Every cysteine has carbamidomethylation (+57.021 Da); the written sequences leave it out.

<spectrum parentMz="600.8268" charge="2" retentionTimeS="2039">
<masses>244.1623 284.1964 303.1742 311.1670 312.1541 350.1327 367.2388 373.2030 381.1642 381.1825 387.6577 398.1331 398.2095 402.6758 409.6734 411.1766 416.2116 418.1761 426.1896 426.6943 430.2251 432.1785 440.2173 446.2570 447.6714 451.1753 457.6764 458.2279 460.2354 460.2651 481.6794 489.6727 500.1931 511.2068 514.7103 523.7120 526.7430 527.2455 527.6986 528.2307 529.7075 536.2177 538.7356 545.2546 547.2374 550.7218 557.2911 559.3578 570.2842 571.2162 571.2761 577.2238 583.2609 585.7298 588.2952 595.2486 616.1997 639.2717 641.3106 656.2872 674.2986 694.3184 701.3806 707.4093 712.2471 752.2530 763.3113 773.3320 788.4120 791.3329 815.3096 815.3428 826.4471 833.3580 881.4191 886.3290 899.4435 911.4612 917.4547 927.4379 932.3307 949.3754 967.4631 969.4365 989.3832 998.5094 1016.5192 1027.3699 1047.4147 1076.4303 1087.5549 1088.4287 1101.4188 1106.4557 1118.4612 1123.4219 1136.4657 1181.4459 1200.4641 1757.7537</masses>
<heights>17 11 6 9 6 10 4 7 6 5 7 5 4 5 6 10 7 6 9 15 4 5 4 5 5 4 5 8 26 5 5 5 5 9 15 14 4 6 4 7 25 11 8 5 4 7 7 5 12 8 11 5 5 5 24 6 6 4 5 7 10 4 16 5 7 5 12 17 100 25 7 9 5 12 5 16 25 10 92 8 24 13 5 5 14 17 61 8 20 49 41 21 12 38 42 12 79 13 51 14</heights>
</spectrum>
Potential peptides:
1. LAVESLQSEPK | 99%
Modified residues: none | Calculated mass: 1199.6398 Da | Bonds covered: 9 of 10 | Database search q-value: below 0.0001 | Neutral mass: 1199.639 Da | Order not shown by the fragments: P10-K11
Identified fragments: 244.1623 [y2]; 373.2030 [y3]; 460.2354 [y4]; 588.2952 [y5]; 701.3806 [y6]; 788.4120 [y7]; 917.4547 [y8]; 1016.5192 [y9]; 1087.5549 [y10]; 284.1964 [b3]; 570.2842 [y5-H2O]; 571.2761 [y5-NH3]; 899.4435 [y8-H2O]; 998.5094 [y9-H2O]; 416.2116 [int SLQS]

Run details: Protein cleavage by trypsin. Spectra were acquired on timsTOF Pro.